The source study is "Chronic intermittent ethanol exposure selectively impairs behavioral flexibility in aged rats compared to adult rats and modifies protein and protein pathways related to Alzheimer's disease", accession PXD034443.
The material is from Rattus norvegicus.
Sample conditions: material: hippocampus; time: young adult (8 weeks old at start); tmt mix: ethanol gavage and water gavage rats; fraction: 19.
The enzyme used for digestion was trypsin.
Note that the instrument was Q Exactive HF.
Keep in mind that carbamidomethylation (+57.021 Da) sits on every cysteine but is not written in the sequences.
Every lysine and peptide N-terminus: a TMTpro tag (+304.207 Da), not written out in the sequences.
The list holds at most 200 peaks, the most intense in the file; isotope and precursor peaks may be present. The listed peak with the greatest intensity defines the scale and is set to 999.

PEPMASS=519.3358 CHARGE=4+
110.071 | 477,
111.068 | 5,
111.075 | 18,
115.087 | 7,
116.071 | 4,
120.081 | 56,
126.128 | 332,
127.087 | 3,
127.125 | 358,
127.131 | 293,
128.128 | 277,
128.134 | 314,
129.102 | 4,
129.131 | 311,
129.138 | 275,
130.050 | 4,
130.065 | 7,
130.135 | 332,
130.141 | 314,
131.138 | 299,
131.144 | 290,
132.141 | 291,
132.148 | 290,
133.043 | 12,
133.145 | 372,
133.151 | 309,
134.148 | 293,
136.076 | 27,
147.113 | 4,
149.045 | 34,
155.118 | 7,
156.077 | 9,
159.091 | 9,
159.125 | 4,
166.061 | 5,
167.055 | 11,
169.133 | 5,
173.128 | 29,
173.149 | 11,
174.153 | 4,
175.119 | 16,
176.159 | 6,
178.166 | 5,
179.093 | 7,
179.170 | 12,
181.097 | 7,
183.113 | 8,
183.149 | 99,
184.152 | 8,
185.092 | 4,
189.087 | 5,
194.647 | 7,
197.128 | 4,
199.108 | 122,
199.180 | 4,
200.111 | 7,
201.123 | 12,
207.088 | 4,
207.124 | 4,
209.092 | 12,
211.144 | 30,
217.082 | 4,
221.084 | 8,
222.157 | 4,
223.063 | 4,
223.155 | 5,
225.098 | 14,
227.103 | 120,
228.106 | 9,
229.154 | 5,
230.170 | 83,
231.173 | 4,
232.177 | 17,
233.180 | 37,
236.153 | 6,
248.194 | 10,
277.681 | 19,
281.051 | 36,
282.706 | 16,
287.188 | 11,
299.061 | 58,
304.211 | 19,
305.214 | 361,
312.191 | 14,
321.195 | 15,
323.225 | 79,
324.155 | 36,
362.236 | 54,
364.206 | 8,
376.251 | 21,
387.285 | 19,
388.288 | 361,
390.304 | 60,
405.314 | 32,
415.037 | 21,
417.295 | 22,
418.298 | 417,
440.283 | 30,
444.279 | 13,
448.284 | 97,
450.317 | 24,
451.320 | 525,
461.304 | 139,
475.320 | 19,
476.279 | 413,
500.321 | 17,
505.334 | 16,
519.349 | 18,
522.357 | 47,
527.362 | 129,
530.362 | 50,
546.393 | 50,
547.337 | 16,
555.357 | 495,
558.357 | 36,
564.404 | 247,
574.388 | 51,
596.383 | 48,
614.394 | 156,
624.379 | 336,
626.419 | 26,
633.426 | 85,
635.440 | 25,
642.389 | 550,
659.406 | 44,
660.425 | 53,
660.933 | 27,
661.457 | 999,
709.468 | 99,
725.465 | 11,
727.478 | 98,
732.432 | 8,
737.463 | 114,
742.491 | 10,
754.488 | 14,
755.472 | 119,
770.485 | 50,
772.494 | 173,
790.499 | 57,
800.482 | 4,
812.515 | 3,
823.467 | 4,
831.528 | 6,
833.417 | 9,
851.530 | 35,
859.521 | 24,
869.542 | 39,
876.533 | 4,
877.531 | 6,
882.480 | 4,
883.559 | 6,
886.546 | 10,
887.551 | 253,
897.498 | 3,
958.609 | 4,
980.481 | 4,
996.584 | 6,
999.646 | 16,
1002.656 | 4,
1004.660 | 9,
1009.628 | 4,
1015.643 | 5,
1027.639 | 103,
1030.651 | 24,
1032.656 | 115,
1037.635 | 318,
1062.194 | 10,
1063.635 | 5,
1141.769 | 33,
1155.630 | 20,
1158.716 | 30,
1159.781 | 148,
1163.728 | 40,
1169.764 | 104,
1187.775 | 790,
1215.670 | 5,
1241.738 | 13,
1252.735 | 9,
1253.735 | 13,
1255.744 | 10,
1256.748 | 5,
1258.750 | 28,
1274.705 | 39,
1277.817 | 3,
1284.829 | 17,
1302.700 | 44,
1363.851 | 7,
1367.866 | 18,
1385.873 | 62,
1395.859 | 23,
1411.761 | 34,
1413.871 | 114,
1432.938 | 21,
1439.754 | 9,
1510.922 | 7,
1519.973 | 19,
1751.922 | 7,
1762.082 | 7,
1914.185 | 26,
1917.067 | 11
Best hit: LHSLKPEPLK
Conf.: near certain, 99%
Other possibilities: nothing close
Modifications: only the fixed ones
Formula: C78[13C]21H167N17[15N]6O23
Monoisotopic mass: 2073.3132 Da
Mass error: +0.4 ppm
Share of listed intensity explained: 78%
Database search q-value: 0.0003
Protein's organism: Rattus norvegicus
Precursor neutral mass: 2073.314 Da
Annotation:
m/z 451.32: y1
m/z 564.40: y2
m/z 282.71: y2++
m/z 661.46: y3
m/z 790.50: y4
m/z 887.55: y5
m/z 444.28: y5++
m/z 660.43: y6++
m/z 1432.94: y7
m/z 1519.97: y8
m/z 418.30: b1
m/z 555.36: b2
m/z 642.39: b3
m/z 755.47: b4
m/z 1187.78: b5
m/z 1284.83: b6
m/z 1413.87: b7
m/z 1510.92: b8
m/z 812.52: b9++
m/z 546.39: y2-H2O
m/z 772.49: y4-H2O
m/z 869.54: y5-H2O
m/z 624.38: b3-H2O
m/z 737.46: b4-H2O
m/z 1169.76: b5-H2O
m/z 1395.86: b7-H2O
m/z 390.30: a1
m/z 527.36: a2
m/z 614.39: a3
m/z 727.48: a4
m/z 1159.78: a5
m/z 1385.87: a7
m/z 173.13: internal-SL-CO
m/z 183.11: internal-SL-H2O
m/z 183.15: internal-PL-CO
m/z 199.11: internal-PE-CO
m/z 201.12: internal-SL
m/z 207.09: internal-HS-H2O
m/z 209.09: internal-PE-H2O
m/z 211.14: internal-PL
m/z 225.10: internal-HS
m/z 227.10: internal-PE
m/z 324.16: internal-PEP
m/z 530.36: internal-KP
m/z 633.43: internal-SLK
m/z 659.41: internal-KPE
m/z 770.49: internal-HSLK
m/z 110.07: Imm-H
m/z 305.21: whole tag
m/z 126.13: reporter ion
m/z 127.13: reporter ion
m/z 127.13: reporter ion
m/z 128.13: reporter ion
m/z 128.13: reporter ion
m/z 129.13: reporter ion
m/z 129.14: reporter ion
m/z 130.14: reporter ion
m/z 130.14: reporter ion
m/z 131.14: reporter ion
m/z 131.14: reporter ion
m/z 132.14: reporter ion
m/z 132.15: reporter ion
m/z 133.15: reporter ion
m/z 133.15: reporter ion
m/z 134.15: reporter ion
m/z 111.08: Imm-H isotope
m/z 184.15: internal-PL-CO isotope
m/z 200.11: internal-PE-CO isotope
m/z 228.11: internal-PE isotope